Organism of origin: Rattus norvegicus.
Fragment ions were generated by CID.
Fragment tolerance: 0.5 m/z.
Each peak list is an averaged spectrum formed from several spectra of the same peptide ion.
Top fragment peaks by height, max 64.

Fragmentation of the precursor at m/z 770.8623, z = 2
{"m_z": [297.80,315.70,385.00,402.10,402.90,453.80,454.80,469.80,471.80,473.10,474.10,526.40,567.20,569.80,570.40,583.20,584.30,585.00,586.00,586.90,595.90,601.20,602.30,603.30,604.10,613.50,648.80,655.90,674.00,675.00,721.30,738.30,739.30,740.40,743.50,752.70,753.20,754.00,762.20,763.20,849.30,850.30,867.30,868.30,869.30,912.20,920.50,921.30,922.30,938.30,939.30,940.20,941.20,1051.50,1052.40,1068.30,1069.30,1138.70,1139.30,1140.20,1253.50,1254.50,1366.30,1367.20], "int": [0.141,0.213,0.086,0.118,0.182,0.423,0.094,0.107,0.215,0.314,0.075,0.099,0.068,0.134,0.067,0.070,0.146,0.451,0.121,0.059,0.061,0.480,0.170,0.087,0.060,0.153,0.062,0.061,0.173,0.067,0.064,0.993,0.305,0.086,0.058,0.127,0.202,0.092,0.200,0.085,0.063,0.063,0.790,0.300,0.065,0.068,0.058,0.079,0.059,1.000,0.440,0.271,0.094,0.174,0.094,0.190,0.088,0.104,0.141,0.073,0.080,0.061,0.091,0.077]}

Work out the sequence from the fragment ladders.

The 2+ precursor ion, m/z 770.8623, has neutral mass 1539.710 Da.

y ladder, read from the C-terminal end, beginning with water plus a proton (19.018):
y(n) 402.10: +383.08 = residues left unassigned
y(n) 473.10: +71.00 = A
y(n) 601.20: +128.10 = K/Q
y(n) 738.30: +137.10 = H
y(n) 867.30: +129.00 = E
y(n) 938.30: +71.00 = A
y(n) 1051.50: +113.20 = L/I
Remainder from the last y ion to MH+: 489.22 = residues left unassigned

b ladder, starting at 1.007 for a proton, read from the N-terminus:
b(n) 402.90: +401.89 = residues left unassigned
b(n) 674.00: +271.10 = possibly D + R
b(n) 1068.30: +394.30 = residues left unassigned
b(n) 1139.30: +71.00 = A
b(n) 1253.50: +114.20 = N
b(n) 1366.30: +112.80 = L/I
From the end of the b ladder to the whole peptide (MH+, less water): 156.41 = R

b 402.90 plus y 1051.50 differs from the neutral mass plus two protons by 87.32 = S

Sequence with mass gaps: {401.89}SLAEH(K/Q)ANLR. Each L may be isoleucine.

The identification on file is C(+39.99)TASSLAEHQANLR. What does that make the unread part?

401.89 Da is C(+39.99)TAS, whose residues add up to 402.121.
Peptide mass: 1539.710 Da (calculated).

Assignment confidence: high, 99%
Annotated peaks: b3-H2O at 297.80; b4-H2O at 385.00; y3 at 402.10; b4 at 402.90; y8^2 at 469.80; y4 at 473.10; y4 isotope at 474.10; y9^2 at 526.40; y10^2 at 569.80; y5-H2O at 583.20; b6-H2O at 585.00; b6-H2O isotope at 586.00; y5 at 601.20; y5 isotope at 602.30; y11^2 at 613.50; y12^2 at 648.80; b7 at 674.00; b7 isotope at 675.00; y6-NH3 at 721.30; y6 at 738.30; y6 isotope at 739.30; y7-H2O at 849.30; y7 at 867.30; y7 isotope at 868.30; a9 at 912.20; y8-NH3 at 921.30; y8 at 938.30; y8 isotope at 939.30; y9 at 1051.50; y9 isotope at 1052.40; b10 at 1068.30; b10 isotope at 1069.30; b11 at 1139.30; b11 isotope at 1140.20; b12 at 1253.50; b12 isotope at 1254.50; b13 at 1366.30; b13 isotope at 1367.20